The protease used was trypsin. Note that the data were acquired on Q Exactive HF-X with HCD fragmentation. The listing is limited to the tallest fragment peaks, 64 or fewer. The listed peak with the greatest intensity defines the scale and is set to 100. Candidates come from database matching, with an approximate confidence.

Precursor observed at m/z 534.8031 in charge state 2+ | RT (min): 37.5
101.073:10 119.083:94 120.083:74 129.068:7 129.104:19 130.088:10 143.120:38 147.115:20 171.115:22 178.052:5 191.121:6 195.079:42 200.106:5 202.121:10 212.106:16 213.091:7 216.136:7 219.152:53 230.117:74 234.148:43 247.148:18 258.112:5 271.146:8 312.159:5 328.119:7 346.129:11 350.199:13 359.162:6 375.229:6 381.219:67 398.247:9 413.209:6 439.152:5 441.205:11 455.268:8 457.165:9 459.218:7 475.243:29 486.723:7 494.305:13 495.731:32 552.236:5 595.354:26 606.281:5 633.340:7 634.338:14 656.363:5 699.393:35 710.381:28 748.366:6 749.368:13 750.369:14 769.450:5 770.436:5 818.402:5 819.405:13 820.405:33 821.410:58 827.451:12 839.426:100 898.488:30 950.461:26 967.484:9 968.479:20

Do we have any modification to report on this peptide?
Nope.

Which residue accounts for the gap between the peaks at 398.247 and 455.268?
Observed 57.021, residue mass 57.021, matched to glycine (G).

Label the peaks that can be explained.
y1 147.12
y4 398.25
y5 455.27
y7 699.39
y7^2 350.20
y8 770.44
y9 827.45
y10 898.49
b2 171.12
y1-18 129.10
y1-17 130.09
y4-17 381.22
a2 143.12
internal AGA 200.11
internal GPG 212.11
imm(F) 120.08

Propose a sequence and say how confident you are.
AVAGAPFGPGPK, probability 99%
Another precursor seems to contribute: TQEDTIFSK, charge 2, m/z 534.77; its peaks: b2 230.12, y2 234.15, b3 359.16, y4 494.31, y5 595.35, y6 710.38, y7 839.43, y8 967.48